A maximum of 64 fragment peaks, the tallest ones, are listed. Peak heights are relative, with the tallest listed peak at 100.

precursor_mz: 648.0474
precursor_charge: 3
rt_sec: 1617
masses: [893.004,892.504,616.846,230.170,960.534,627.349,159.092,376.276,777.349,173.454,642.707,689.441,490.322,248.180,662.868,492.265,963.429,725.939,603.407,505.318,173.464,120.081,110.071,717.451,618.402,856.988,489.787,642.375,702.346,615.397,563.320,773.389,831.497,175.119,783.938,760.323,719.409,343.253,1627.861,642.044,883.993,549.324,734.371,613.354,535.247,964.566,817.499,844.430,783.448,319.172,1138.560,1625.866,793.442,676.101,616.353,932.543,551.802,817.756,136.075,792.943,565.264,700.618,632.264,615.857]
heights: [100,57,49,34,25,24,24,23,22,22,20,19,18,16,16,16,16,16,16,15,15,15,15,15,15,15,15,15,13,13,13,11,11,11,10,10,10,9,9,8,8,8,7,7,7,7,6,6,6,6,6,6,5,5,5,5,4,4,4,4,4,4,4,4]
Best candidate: [TMT6plex]-FDK[TMT6plex]EFQALEK[TMT6plex] (secure)
Chemical formula: C82[13C]12H147N16[15N]3O24
Calculated mass: 1941.1180 Da
Bonds covered: 8 of 9
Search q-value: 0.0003
Source protein: Nucleosome assembly protein 1-like 5 (NAP1L5, Q96NT1)
Position in protein: 98-107
Organism: Homo sapiens
Observed mass: 1941.120 Da
Residues the ladder does not order: K3-E4
Matched peaks:
120.081  immonium F
230.170  tag ion
376.276  y1
489.787  b4 2+
492.265  b2
505.318  y2
563.320  b5 2+
618.402  y3
627.349  b6 2+
642.044  precursor-H2O 3+
642.375  precursor-NH3 3+
642.707  precursor-NH3 3+ 13C
662.868  b7 2+
689.441  y4
719.409  b8 2+
725.939  y8 2+
783.448  y9 2+
783.938  b9 2+
817.499  y5
964.566  y6

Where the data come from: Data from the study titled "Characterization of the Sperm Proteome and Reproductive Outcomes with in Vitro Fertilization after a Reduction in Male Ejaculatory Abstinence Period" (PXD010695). Taxonomy: Homo sapiens. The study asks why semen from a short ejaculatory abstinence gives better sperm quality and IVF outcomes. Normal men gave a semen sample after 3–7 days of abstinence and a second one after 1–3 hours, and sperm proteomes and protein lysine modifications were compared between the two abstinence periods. Conditions of this sample: material: sperm from semen; clinical group: normal. Protease for the digest: trypsin. Mass spectrometer Orbitrap Fusion, fragmentation HCD.